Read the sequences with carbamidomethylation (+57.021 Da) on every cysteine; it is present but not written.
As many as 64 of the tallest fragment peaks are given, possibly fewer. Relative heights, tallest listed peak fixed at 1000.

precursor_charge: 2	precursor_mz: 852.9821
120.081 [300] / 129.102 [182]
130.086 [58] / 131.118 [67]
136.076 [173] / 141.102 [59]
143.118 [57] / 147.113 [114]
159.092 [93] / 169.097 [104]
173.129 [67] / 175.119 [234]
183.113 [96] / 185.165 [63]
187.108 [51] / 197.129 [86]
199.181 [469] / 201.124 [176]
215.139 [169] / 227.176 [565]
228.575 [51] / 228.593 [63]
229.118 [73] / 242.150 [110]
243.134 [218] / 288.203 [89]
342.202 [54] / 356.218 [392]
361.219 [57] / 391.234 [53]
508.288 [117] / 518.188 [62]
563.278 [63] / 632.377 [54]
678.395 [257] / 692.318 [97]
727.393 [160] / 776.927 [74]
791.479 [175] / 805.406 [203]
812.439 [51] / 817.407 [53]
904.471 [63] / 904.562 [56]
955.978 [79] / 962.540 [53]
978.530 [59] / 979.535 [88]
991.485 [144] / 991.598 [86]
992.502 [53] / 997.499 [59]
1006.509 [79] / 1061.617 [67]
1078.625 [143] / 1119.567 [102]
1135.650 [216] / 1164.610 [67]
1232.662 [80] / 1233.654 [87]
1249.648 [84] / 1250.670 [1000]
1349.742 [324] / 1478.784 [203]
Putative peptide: ILEVN[+0.9840]GSSLLGLGYLR, 99%
PTMs: deamidation on N5; Cleavages seen: 12 of 15; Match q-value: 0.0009; Protein: Ras-associating and dilute domain-containing protein (RADIL, Q96JH8); Residues: 1026-1041; Taxon: Homo sapiens; Stretches of unproven order: G11-L12, G13-Y14
What each peak is:
175.12	y1
288.20	y2
508.29	y4
678.40	y6
791.48	y7
904.56	y8
991.60	y9
1078.63	y10
1135.65	y11
1250.67	y12
1349.74	y13
1478.78	y14
227.18	b2
356.22	b3
1232.66	y12-H2O
1233.65	y12-NH3
199.18	a2
173.13	internal SL-CO
183.11	internal SL-H2O
201.12	internal SL
215.14	internal LE-CO
229.12	internal EV
243.13	internal LE
342.20	internal LEV
136.08	immonium Y

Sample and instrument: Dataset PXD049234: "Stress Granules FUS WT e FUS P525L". The specimen is from Homo sapiens. Recorded for this sample: material: stress granule immunoprecipitate; genotype: FUS P525L; treatment: anti-GFP pull-down (GFP-G3BP1); stress: sodium arsenite 0.5 mM. Digest: trypsin. MS2 spectra: HCD, acquired on Orbitrap Exploris 480.